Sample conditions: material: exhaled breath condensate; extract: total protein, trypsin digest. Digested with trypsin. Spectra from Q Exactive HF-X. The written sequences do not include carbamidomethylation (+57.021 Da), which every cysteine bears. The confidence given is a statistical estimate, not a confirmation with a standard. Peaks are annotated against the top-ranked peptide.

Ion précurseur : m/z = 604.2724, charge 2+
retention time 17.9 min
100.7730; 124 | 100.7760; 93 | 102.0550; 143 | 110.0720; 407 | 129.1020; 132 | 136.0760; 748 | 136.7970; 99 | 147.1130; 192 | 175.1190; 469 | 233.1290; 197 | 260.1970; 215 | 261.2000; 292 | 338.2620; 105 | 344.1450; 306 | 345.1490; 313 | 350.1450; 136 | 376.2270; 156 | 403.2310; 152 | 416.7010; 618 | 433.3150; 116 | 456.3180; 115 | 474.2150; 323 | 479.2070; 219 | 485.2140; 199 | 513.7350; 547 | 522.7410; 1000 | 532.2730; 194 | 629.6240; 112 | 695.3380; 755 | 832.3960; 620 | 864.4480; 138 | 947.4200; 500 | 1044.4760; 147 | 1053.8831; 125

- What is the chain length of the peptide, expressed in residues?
  Peptide length = 9 residues.

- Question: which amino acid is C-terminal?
  R = arginine.

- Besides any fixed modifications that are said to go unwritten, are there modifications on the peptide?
  No reportable modification.

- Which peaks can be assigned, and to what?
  {"522.74": "y8++", "695.34": "y5", "136.08": "imm. Y", "832.40": "y6", "416.70": "y6++", "513.74": "y8-H2O++", "947.42": "y7", "175.12": "y1", "110.07": "imm. H", "474.22": "y7++", "233.13": "a2", "532.27": "y4", "403.23": "y3", "1044.48": "y8", "102.06": "imm. E", "350.15": "internal PDH"}

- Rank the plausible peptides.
  YPDHYEVER
Assignment confidence: very strong, 99%
Not ruled out: -